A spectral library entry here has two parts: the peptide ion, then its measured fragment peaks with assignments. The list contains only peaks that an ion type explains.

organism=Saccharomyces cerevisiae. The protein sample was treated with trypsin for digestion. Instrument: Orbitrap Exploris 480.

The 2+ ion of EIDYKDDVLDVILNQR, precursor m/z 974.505
102.055 [4] [a1]
136.075 [42] [Imm-Y]
175.119 [17] [y1]
215.139 [33] [a2]
225.123 [17] [b2-H2O]
243.134 [10] [b2]
244.129 [5] [int KD]
292.165 [21] [int YK]
303.177 [10] [y2]
330.129 [4] [int DDV]
340.150 [51] [b3-H2O]
358.160 [40] [b3]
400.194 [6] [y3-NH3]
407.192 [9] [int DYK]
417.220 [26] [y3]
458.224 [8] [int KDDV]
493.229 [9] [a4]
513.277 [4] [y4-NH3]
521.221 [6] [b4]
522.219 [14] [int DYKD]
530.304 [43] [y4]
643.388 [43] [y5]
714.396 [27] [y12++]
742.457 [60] [y6]
746.335 [13] [b6-H2O]
764.345 [13] [b6]
795.927 [23] [y13++]
853.440 [15] [y14++]
857.483 [65] [y7]
861.358 [10] [b7-H2O]
879.373 [15] [b7]
909.982 [4] [y15++]
910.481 [5] [y15++ isotope]
950.441 [4] [a8]
960.426 [4] [b8-H2O]
965.498 [23] [precursor-H2O++]
966.000 [32] [precursor-H2O++ isotope]
970.567 [85] [y8]
978.440 [9] [b8]
1069.635 [36] [y9]
1091.522 [4] [b9]
1184.662 [42] [y10]
1188.538 [4] [b10-H2O]
1206.549 [6] [b10]
1282.674 [5] [y11-NH3]
1299.688 [100] [y11]
1427.786 [29] [y12]
1590.846 [5] [y13]
Posterior probability: 0.99

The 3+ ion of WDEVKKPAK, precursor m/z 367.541
102.055 [11] [Imm-E]
129.102 [100] [y1-H2O]
130.086 [30] [y1-NH3]
147.113 [35] [y1]
159.092 [56] [Imm-W]
201.124 [6] [y2-NH3]
218.150 [9] [y2]
297.193 [5] [y3-H2O]
315.203 [38] [y3]
335.733 [7] [y6++]
391.252 [6] [y7-H2O++]
425.286 [8] [y4-H2O]
443.298 [13] [y4]
457.769 [12] [y8++]
571.394 [7] [y5]
670.467 [7] [y6]
Posterior probability: 0.99

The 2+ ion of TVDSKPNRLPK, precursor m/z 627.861
129.102 [45] [y1-H2O]
173.128 [54] [a2]
201.123 [15] [b2]
216.134 [12] [int SK]
244.164 [17] [y2]
313.149 [7] [int DSK-H2O]
316.150 [10] [b3]
331.161 [5] [int DSK]
426.775 [5] [y7++]
470.289 [12] [y8++]
527.804 [14] [y9++]
577.338 [6] [y10++]
618.853 [4] [precursor-H2O++]
619.351 [10] [precursor-NH3++]
707.425 [9] [y6-NH3]
724.446 [100] [y6]
852.544 [6] [y7]
939.573 [13] [y8]
1011.557 [10] [b9]
1054.596 [31] [y9]
Posterior probability: 0.99